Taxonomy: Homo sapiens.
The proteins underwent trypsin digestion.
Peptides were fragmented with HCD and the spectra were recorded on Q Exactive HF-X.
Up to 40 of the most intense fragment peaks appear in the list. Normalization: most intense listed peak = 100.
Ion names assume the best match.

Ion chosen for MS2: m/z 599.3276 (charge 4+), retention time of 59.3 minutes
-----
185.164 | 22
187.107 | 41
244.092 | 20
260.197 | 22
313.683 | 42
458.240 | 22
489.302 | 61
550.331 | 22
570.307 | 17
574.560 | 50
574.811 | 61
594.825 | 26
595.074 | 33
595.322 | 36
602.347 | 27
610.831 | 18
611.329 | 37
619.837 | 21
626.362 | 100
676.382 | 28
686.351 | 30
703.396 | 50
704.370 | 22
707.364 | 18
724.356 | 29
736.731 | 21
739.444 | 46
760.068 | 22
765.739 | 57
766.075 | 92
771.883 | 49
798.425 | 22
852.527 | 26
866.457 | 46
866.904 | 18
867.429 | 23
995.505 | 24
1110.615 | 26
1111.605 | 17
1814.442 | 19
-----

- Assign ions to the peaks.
  187.11 -> b(2) | 244.09 -> internal DQ | 260.20 -> y(2) | 313.68 -> y(5)(2+) | 458.24 -> b(8)(2+) | 489.30 -> y(4) | 574.56 -> y(19)(4+) | 574.81 -> y(19)(4+) 13C | 594.83 -> precursor-H2O(4+) | 595.07 -> precursor-NH3(4+) | 595.32 -> precursor-NH3(4+) 13C | 610.83 -> y(10)-H2O(2+) | 611.33 -> y(10)-NH3(2+) | 619.84 -> y(10)(2+) | 626.36 -> y(5) | 676.38 -> y(11)(2+) | 707.36 -> b(12)(2+) | 736.73 -> y(18)(3+) | 739.44 -> y(6) | 765.74 -> y(19)(3+) | 766.08 -> y(19)(3+) 13C | 771.88 -> b(13)(2+) | 852.53 -> y(7) | 995.51 -> b(17)-NH3(2+) | 1110.62 -> y(9)

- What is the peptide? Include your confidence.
  VSDKEKIDQLQEELLHTQLK (99%)